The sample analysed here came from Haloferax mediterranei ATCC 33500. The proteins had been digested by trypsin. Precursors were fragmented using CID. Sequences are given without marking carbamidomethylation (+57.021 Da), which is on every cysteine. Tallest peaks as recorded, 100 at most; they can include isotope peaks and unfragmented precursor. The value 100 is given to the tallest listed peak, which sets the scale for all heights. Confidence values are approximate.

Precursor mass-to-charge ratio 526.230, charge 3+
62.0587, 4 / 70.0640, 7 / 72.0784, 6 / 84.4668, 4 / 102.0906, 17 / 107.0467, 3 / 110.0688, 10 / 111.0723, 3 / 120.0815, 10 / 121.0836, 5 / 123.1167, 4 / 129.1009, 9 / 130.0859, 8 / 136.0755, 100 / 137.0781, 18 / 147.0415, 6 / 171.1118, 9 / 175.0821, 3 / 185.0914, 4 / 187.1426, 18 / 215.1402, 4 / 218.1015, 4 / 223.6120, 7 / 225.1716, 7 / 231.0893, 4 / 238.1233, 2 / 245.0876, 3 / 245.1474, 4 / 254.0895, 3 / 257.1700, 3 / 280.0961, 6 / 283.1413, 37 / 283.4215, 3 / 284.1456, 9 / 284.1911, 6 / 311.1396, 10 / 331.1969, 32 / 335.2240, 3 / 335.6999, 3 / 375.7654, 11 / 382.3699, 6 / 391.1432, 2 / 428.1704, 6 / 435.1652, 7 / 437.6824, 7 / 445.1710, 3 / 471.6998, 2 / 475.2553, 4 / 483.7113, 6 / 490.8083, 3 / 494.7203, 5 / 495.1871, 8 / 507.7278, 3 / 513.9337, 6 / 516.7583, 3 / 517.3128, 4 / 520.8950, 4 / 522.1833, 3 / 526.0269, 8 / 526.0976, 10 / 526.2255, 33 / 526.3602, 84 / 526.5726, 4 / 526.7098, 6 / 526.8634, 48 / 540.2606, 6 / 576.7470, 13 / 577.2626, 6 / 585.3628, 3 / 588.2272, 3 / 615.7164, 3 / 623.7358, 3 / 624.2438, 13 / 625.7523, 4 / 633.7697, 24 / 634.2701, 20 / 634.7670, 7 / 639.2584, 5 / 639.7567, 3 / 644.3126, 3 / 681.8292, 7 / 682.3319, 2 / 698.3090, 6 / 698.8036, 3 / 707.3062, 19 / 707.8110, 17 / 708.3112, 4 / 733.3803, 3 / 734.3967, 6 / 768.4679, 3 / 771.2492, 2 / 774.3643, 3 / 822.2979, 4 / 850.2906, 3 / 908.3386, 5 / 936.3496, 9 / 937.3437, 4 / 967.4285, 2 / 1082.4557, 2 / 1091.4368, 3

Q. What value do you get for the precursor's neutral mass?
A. 1575.668 Da; that is (m/z − 1.00728) times 3.

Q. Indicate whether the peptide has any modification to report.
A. No modification to report.

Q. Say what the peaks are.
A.
| m/z | ion |
|---|---|
| 331.1969 | y3 +PSK |
| 223.6120 | y4++ +D |
| 483.7113 | y8++ |
| 576.7470 | y10++ +AD |
| 633.7697 | y11++ +N |
| 707.3062 | y12++ +F |
| 311.1396 | b2 +YF |
| 623.7358 | b10++ |
| 129.1009 | y1-H2O |
| 130.0859 | y1-NH3 |
| 698.3090 | y12-H2O++ |
| 283.1413 | a2 |
| 526.2255 | prec+++ |
| 185.0914 | int. PS |
| 70.0640 | imm. P |
| 110.0688 | imm. H |
| 120.0815 | imm. F |
| 136.0755 | imm. Y |
| 137.0781 | imm. Y isotope |
| 284.1456 | a2 isotope |
| 634.2701 | y11++ isotope |
| 634.7670 | y11++ 2nd isotope |
| 707.8110 | y12++ isotope |
| 708.3112 | y12++ 2nd isotope |

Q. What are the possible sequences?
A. YFNADHGYYDPSK
Confidence: confident, 99%

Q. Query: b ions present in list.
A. b2 and b10.

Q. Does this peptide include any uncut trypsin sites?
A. The peptide contains none.